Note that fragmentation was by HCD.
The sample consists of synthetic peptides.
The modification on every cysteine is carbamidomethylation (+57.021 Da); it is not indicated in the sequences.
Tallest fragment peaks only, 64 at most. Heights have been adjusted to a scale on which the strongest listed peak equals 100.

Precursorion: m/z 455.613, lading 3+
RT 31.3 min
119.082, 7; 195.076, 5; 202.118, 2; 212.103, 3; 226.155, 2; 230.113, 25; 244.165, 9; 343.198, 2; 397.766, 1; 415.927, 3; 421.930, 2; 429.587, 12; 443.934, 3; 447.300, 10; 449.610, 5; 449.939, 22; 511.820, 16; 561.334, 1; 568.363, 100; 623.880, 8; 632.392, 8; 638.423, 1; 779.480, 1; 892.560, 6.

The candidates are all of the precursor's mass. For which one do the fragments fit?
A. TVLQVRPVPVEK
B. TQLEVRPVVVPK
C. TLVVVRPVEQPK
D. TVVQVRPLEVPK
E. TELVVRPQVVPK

TQLEVRPVVVPK, candidate B. Looking at matched b and y ions, we get 1 for A, 10 for B, 3 for C, 3 for D and 3 for E.

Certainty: 99%
Fragment annotation:
* 202.12 = a_2
* 212.10 = b_2-H2O
* 226.16 = y_2-H2O
* 230.11 = b_2
* 244.17 = y_2
* 343.20 = b_3
* 397.77 = y_7 2+
* 421.93 = y_11 3+
* 447.30 = y_8 2+
* 449.61 = precursor-H2O 3+
* 449.94 = precursor-NH3 3+
* 511.82 = y_9 2+
* 561.33 = b_10 2+
* 568.36 = y_10 2+
* 623.88 = y_11-NH3 2+
* 632.39 = y_11 2+
* 638.42 = y_6